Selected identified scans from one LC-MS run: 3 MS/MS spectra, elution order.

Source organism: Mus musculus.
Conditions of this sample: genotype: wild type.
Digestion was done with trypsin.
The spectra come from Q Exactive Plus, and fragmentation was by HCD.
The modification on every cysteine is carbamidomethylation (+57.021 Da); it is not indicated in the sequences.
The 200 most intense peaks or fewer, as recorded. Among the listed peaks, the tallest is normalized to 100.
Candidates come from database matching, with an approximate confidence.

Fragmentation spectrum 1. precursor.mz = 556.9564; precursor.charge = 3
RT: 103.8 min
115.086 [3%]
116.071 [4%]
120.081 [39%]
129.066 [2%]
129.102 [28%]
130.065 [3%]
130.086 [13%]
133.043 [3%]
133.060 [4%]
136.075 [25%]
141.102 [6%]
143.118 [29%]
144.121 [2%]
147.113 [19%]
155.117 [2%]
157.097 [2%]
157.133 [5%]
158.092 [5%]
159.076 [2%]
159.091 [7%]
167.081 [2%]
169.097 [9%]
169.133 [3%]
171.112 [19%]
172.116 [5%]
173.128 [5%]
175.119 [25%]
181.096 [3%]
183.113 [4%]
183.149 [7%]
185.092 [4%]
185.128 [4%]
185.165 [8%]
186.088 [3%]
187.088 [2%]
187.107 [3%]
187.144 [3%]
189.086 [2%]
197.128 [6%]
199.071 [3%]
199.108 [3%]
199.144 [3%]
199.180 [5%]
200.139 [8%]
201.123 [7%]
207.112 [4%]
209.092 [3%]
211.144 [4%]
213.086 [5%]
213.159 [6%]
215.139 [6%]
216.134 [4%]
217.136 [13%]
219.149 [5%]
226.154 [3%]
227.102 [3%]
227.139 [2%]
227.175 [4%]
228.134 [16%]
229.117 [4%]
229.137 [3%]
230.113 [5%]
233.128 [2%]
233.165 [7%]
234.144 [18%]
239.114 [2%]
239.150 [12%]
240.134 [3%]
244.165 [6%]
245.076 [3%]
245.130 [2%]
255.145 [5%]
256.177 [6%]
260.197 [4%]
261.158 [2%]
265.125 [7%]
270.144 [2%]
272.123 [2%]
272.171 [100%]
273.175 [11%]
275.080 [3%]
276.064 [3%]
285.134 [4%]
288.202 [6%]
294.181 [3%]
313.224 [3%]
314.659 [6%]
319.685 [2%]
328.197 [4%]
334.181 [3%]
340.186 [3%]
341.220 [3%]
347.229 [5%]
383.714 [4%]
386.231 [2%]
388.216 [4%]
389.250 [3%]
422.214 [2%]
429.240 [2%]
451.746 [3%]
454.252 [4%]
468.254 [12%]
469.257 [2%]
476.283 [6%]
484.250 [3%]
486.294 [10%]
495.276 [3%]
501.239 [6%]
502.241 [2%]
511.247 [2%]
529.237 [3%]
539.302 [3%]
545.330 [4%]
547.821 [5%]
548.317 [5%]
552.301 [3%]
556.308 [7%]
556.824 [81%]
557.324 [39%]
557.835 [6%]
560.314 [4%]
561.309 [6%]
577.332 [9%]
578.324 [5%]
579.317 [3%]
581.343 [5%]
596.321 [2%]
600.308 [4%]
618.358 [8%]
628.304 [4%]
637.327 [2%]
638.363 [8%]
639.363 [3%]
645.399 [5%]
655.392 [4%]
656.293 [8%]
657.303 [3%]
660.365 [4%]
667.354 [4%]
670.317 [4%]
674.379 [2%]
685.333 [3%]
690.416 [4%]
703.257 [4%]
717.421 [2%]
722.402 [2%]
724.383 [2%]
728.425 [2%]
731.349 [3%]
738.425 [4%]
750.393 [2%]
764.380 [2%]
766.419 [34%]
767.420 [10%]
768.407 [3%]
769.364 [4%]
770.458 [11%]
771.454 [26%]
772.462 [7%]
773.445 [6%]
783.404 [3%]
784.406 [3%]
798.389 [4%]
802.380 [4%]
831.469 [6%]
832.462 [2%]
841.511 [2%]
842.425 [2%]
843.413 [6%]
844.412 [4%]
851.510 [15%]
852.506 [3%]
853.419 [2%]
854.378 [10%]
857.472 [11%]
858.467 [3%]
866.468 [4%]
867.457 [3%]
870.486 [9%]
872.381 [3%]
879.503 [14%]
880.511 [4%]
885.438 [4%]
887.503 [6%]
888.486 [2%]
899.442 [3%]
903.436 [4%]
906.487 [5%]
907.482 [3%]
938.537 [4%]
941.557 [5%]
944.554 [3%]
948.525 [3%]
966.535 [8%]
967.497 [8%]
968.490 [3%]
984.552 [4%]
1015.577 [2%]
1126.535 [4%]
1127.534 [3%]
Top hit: GLTPLFHTAMVGGDPR
Match confidence: 90%
Calculated monoisotopic mass: 1667.8454 Da | Share of listed intensity explained: 25% | Order not shown by the fragments: G1-L2, T3-H7, G12-D14
Labelled peaks: 175.119 y1, 272.171 y2, 501.239 y5, 600.308 y6, 731.349 y7, 802.380 y8, 903.436 y9, 171.112 b2, 766.419 b7, 383.714 b7++, 867.457 b8, 158.092 y1-NH3, 255.145 y2-NH3, 885.438 y9-H2O, 143.118 a2, 244.165 a3, 738.425 a7, 596.321 internal PLFHT, 667.354 internal PLFHTA, 120.081 F immonium, 144.121 a2 isotope, 172.116 b2 isotope, 273.175 y2 isotope, 502.241 y5 isotope, 767.420 b7 isotope

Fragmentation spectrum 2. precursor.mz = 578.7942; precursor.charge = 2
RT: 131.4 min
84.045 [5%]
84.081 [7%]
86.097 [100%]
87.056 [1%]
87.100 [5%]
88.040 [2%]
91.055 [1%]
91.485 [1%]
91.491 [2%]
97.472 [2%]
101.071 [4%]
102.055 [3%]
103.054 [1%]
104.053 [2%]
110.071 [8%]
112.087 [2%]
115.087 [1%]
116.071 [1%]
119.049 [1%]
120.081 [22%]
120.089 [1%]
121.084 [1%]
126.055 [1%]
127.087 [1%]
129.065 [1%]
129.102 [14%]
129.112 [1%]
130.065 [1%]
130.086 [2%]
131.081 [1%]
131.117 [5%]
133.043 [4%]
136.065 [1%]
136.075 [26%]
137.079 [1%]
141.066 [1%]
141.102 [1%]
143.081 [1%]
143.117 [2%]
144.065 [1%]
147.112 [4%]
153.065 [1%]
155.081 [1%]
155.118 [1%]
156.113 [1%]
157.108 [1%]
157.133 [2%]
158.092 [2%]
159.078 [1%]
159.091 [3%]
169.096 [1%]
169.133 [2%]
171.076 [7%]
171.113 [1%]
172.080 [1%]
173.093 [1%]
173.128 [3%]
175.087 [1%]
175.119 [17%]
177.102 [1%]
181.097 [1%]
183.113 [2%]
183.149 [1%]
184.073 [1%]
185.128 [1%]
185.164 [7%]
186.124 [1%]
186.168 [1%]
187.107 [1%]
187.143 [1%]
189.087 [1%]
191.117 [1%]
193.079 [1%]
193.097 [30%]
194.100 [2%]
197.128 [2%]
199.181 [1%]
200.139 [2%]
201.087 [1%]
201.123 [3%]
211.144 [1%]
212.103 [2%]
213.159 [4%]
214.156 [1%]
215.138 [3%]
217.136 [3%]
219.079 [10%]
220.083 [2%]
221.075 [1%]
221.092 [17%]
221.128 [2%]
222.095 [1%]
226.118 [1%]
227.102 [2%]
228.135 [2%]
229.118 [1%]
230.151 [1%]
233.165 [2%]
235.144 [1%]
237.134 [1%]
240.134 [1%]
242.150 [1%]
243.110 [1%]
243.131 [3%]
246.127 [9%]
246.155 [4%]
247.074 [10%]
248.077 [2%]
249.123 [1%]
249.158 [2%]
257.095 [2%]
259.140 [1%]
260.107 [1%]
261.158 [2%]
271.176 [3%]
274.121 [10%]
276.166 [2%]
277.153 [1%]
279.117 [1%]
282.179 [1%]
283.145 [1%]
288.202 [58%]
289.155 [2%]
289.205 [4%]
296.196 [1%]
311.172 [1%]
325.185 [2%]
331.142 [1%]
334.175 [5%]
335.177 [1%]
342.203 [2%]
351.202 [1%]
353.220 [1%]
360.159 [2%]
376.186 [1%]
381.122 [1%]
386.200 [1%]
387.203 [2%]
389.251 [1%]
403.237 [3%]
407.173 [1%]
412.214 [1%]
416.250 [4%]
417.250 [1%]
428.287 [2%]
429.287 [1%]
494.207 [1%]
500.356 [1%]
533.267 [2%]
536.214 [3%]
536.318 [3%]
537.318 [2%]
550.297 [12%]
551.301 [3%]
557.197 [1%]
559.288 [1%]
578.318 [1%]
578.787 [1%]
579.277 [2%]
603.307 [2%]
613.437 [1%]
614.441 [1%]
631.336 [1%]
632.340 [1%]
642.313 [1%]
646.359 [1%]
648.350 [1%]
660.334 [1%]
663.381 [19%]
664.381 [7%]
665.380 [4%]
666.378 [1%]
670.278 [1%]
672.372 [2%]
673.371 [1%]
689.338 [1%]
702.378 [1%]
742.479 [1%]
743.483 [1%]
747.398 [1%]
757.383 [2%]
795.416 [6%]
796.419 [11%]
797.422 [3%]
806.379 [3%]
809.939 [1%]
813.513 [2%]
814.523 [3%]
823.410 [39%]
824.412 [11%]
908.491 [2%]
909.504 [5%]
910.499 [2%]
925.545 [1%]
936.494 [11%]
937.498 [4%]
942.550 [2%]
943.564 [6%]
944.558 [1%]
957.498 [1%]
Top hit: GYICIFDIR
Match confidence: 99%
Calculated monoisotopic mass: 1155.5747 Da | Share of listed intensity explained: 61% | Order not shown by the fragments: G1-Y2, F6-D7
Labelled peaks: 175.119 y1, 288.202 y2, 550.297 y4, 663.381 y5, 823.410 y6, 936.494 y7, 221.092 b2, 334.175 b3, 494.207 b4, 157.108 y1-H2O, 158.092 y1-NH3, 271.176 y2-NH3, 386.200 y3-NH3, 533.267 y4-NH3, 646.359 y5-NH3, 806.379 y6-NH3, 193.097 a2, 201.123 internal DI-CO, 229.118 internal DI, 233.165 internal IF-CO, 246.127 internal IC-CO, 249.158 internal YI-CO, 261.158 internal IF, 274.121 internal IC, 277.153 internal YI, 376.186 internal IFD, 387.203 internal ICI, 536.214 internal CIFD, 86.097 L/I immonium, 88.040 D immonium, 112.087 R-NH3 immonium, 120.081 F immonium, 129.112 R immonium, 133.043 C(cam) immonium, 136.075 Y immonium, 87.100 L/I immonium isotope, 121.084 F immonium isotope, 137.079 Y immonium isotope, 194.100 a2 isotope, 222.095 b2 isotope, 289.205 y2 isotope, 335.177 b3 isotope, 551.301 y4 isotope, 664.381 y5 isotope, 665.380 y5 2nd isotope, 666.378 y5 3rd isotope, 824.412 y6 isotope, 937.498 y7 isotope

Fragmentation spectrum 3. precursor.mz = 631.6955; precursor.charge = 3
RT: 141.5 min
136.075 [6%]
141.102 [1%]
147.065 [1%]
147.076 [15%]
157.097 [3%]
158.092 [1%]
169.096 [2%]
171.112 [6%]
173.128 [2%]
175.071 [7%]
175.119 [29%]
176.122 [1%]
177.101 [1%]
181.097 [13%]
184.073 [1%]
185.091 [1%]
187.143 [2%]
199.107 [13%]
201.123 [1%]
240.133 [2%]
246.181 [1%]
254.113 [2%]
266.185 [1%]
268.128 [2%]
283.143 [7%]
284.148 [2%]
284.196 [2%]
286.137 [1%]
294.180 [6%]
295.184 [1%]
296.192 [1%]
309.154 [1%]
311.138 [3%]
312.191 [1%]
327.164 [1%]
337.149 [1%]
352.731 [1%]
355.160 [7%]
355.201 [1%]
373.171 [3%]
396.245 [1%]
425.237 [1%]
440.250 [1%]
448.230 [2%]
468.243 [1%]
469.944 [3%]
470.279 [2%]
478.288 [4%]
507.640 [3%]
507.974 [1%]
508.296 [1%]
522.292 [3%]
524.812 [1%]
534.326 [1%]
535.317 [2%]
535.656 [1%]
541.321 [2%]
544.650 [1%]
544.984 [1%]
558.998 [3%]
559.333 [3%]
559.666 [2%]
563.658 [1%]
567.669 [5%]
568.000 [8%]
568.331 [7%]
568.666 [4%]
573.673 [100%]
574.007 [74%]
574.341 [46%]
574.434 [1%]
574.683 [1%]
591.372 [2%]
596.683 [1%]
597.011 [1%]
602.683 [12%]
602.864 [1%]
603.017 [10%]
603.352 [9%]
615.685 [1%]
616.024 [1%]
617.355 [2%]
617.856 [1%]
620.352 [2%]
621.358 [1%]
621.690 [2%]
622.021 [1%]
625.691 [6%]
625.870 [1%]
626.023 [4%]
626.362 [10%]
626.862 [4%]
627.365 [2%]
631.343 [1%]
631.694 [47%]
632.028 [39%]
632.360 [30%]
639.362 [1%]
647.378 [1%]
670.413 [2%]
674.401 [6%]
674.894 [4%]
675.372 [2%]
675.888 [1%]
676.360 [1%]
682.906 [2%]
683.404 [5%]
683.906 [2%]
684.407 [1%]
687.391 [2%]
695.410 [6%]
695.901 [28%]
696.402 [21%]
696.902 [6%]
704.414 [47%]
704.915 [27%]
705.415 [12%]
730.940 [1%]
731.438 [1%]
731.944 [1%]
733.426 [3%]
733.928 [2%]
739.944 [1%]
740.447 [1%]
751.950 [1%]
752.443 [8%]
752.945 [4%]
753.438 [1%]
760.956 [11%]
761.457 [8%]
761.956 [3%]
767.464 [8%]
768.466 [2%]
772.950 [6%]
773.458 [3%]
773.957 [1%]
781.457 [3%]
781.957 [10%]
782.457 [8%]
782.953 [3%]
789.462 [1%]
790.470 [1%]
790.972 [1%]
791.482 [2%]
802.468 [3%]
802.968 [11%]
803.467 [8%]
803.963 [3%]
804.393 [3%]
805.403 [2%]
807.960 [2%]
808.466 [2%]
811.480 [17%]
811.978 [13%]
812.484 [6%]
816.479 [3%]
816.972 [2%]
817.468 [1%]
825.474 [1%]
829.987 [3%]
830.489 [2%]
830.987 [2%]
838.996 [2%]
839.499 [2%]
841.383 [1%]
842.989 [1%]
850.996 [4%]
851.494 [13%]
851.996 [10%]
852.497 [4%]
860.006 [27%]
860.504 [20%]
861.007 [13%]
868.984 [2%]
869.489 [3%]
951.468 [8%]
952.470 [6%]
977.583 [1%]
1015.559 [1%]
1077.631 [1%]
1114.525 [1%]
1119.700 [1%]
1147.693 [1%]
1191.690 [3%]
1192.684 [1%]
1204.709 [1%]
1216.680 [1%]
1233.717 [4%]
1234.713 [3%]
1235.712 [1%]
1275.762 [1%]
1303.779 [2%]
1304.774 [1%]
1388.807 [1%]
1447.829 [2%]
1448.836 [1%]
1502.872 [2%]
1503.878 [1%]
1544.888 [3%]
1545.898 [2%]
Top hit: SSPTIPSRLYSLLFRR
Match confidence: 99%
Calculated monoisotopic mass: 1892.0632 Da | Share of listed intensity explained: 75% | Order not shown by the fragments: P6-R8, L9-Y10, F14-R15
Labelled peaks: 175.119 y1, 478.288 y3, 591.372 y4, 296.192 y4++, 352.731 y5++, 791.482 y6, 396.245 y6++, 534.326 y8++, 704.414 y11++, 760.956 y12++, 811.480 y13++, 541.321 y13+++, 860.006 y14++, 573.673 y14+++, 602.683 y15+++, 175.071 b2, 373.171 b4, 158.092 y1-NH3, 647.378 y10-NH3++, 695.410 y11-H2O++, 695.901 y11-NH3++, 751.950 y12-H2O++, 752.443 y12-NH3++, 802.468 y13-H2O++, 802.968 y13-NH3++, 850.996 y14-H2O++, 851.494 y14-NH3++, 254.113 b3-H2O, 355.160 b4-H2O, 468.243 b5-H2O, 147.076 a2, 625.691 prec-H2O+++, 631.694 prec+++, 157.097 internal SP-CO, 171.112 internal PT-CO, 173.128 internal SL-CO, 181.097 internal PT-H2O, 185.091 internal SP, 199.107 internal PT, 201.123 internal SL, 268.128 internal SPT-H2O, 286.137 internal SPT, 294.180 internal PTI-H2O, 312.191 internal PTI, 136.075 Y immonium, 176.122 y1 isotope, 295.184 internal PTI-H2O isotope, 574.007 y14+++ isotope, 574.341 y14+++ 2nd isotope, 603.017 y15+++ isotope, 603.352 y15+++ 2nd isotope, 626.023 prec-H2O+++ isotope, 632.028 prec+++ isotope, 632.360 prec+++ 2nd isotope, 696.402 y11-NH3++ isotope, 696.902 y11-NH3++ 2nd isotope, 704.915 y11++ isotope, 705.415 y11++ 2nd isotope, 752.945 y12-NH3++ isotope, 761.457 y12++ isotope, 761.956 y12++ 2nd isotope, 803.467 y13-NH3++ isotope, 803.963 y13-NH3++ 2nd isotope, 811.978 y13++ isotope, 812.484 y13++ 2nd isotope, 851.996 y14-NH3++ isotope, 852.497 y14-NH3++ 2nd isotope, 860.504 y14++ isotope, 861.007 y14++ 2nd isotope